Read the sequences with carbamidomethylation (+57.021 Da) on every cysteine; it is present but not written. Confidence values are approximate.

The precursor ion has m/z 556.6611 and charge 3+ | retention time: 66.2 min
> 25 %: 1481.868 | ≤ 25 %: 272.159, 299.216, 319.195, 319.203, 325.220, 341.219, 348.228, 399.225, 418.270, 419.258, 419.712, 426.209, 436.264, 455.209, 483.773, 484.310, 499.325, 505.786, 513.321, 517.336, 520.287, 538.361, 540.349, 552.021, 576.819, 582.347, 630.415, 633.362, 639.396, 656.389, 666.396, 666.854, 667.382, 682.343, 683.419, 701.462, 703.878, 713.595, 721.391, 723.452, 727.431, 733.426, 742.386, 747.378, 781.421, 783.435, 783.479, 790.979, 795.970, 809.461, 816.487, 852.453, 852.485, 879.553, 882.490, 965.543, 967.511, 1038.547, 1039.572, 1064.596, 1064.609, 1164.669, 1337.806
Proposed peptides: {"SVGIRPLEDAIVVTAK": 0.99}
Calculated mass: 1666.9618 Da; Mass error: -0.2 ppm; Share of listed intensity explained: 64%; Cleavages seen: 11 of 15; Neutral mass: 1666.961 Da; Order not shown by the fragments: G3-I4, P6-L7, T14-K16
Matched peaks: internal VTA at 272.159 | y3 at 319.195 | internal DAIV at 399.225 | y4 at 418.270 | y5-H2O at 499.325 | b5 at 513.321 | y5 at 517.336 | y6 at 630.415 | y12^2 at 656.389 | b13-H2O^2 at 666.396 | y7 at 701.462 | b7 at 723.452 | y15^2 at 790.979 | y8 at 816.487 | b8 at 852.485 | b9 at 967.511 | b10 at 1038.547 | y14 at 1481.868

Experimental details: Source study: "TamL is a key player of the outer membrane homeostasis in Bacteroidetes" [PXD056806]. In terms of species, the sample is from Flavobacterium johnsoniae. Sample conditions: medium: CYE medium. Protein cleavage by trypsin. Acquisition was done on timsTOF Pro.